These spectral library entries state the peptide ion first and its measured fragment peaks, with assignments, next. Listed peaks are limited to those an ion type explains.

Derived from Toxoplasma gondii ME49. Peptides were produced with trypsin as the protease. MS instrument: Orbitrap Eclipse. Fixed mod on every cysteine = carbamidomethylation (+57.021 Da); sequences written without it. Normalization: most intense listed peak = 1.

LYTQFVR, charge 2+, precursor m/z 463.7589
84.0441 [0.063] = Q-NH3 immonium
86.0960 [0.642] = L/I immonium
101.0705 [0.043] = Q immonium
120.0804 [0.148] = F immonium
136.0752 [0.766] = Y immonium
158.0914 [0.029] = y1-NH3
175.1186 [0.214] = y1
212.1032 [0.036] = internal TQ-H2O
230.1134 [0.086] = internal TQ
249.1596 [0.388] = a2
257.1601 [0.034] = y2-NH3
274.1863 [0.040] = y2
277.1551 [0.069] = b2
377.1833 [0.055] = internal TQF
398.2116 [0.115] = y6-H2O^2
404.2292 [0.049] = y3-NH3
421.2555 [0.151] = y3
532.2894 [0.054] = y4-NH3
549.3163 [0.189] = y4
632.3500 [0.035] = y5-H2O
633.3334 [0.036] = y5-NH3
650.3626 [1.000] = y5
795.4129 [0.149] = y6-H2O
813.4254 [0.355] = y6
Confidence: 99%

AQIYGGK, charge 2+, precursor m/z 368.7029
84.0441 [0.413] = Q-NH3 immonium
84.0805 [0.757] = K-NH3 immonium
86.0960 [0.666] = L/I immonium
129.1019 [0.840] = y1-H2O
130.0854 [0.281] = y1-NH3
136.0752 [0.560] = Y immonium
147.1126 [0.341] = y1
183.0764 [0.394] = b2-NH3
186.1239 [0.124] = y2-H2O
200.1026 [0.439] = b2
204.1336 [0.371] = y2
261.1560 [1.000] = y3
278.1153 [0.099] = internal YGG
424.2191 [0.736] = y4
537.3029 [0.618] = y5
648.3367 [0.257] = y6-NH3
Confidence: 99%

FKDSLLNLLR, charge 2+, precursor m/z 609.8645
86.0962 [0.094] = L/I immonium
120.0804 [0.189] = F immonium
175.1192 [0.085] = y1
276.1704 [0.079] = b2
391.1981 [0.071] = b3
515.3265 [0.073] = y4
536.3304 [0.206] = y9^2
628.4174 [0.179] = y5
741.4920 [0.068] = y6
828.5328 [0.296] = y7
943.5609 [1.000] = y8
Confidence: 99%

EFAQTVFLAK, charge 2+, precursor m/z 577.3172
84.0440 [0.094] = E-H2O immonium
84.0803 [0.119] = K-NH3 immonium
86.0960 [0.308] = L/I immonium
101.0706 [0.122] = Q immonium
102.0544 [0.093] = a1
120.0804 [0.587] = F immonium
129.1016 [0.229] = y1-H2O
130.0854 [0.122] = y1-NH3
147.1125 [0.263] = y1
191.1174 [0.072] = internal FA-CO
200.1028 [0.209] = internal AQ
200.1391 [0.075] = y2-H2O
201.1231 [0.101] = y2-NH3
212.1032 [0.077] = internal QT-H2O
218.1499 [0.354] = y2
219.1127 [0.292] = internal FA
230.1143 [0.073] = internal QT
249.1235 [1.000] = a2
259.1077 [0.188] = b2-H2O
277.1183 [0.266] = b2
283.1403 [0.095] = internal AQT-H2O
301.1518 [0.075] = internal AQT
330.1456 [0.227] = b3-H2O
331.2343 [0.252] = y3
347.1722 [0.122] = internal FAQ
348.1926 [0.173] = internal TVF
394.7386 [0.151] = y7-H2O^2
461.2756 [0.079] = y4-NH3
478.3035 [0.573] = y4
678.4213 [0.937] = y6
788.4631 [0.104] = y7-H2O
789.4523 [0.502] = y7-NH3
806.4791 [0.379] = y7
860.4872 [0.151] = y8-NH3
877.5161 [0.751] = y8
Confidence: 99%

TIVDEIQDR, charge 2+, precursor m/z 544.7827
84.0444 [0.011] = E-H2O immonium
86.0963 [0.071] = L/I immonium
101.0707 [0.054] = Q immonium
175.1191 [0.095] = y1
187.1442 [0.875] = a2
215.1025 [0.025] = internal VD
215.1392 [0.263] = b2
245.0770 [0.012] = internal DE
314.2087 [0.013] = b3
344.1455 [0.021] = internal VDE
401.1780 [0.015] = y3-NH3
418.2051 [0.057] = y3
531.2887 [0.102] = y4
642.3212 [0.019] = y5-H2O
660.3314 [0.213] = y5
775.3581 [0.417] = y6
874.4252 [1.000] = y7
987.5195 [0.010] = y8
Confidence: 99%